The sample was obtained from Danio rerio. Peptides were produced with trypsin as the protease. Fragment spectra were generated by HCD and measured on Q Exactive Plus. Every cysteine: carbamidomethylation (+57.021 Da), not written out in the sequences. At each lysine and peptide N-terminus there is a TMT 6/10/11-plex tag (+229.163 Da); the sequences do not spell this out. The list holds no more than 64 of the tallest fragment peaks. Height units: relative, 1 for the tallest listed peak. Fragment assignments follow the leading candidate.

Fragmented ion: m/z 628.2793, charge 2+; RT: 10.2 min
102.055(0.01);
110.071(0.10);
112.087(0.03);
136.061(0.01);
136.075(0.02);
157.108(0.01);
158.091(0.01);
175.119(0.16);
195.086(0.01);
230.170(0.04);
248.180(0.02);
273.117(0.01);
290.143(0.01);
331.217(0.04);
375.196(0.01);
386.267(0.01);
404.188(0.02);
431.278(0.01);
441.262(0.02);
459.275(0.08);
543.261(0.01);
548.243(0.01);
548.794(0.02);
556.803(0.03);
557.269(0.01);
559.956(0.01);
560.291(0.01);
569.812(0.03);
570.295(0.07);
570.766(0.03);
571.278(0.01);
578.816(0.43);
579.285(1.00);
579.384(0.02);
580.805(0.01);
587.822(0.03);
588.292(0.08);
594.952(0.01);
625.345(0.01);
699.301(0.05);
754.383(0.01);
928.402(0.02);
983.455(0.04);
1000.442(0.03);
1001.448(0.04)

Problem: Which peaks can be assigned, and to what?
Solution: 579.285: p-H3PO4(2+); 175.119: y1; 459.275: b2; 699.301: y6-H3PO4; 230.170: whole tag; 331.217: b1; 983.455: b7-H3PO4; 112.087: imm R-NH3; 404.188: y3; 441.262: b2-H2O; 290.143: y2; 625.345: b4-H3PO4; 102.055: imm E; 158.091: y1-NH3; 273.117: y2-NH3; 431.278: a2; 157.108: y1-H2O

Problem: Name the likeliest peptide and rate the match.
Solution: {"TQPS(ph)ENDR": "99%"}

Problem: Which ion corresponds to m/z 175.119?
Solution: What appears at m/z 175.119 is y1, namely the last residue (R), charge 1+.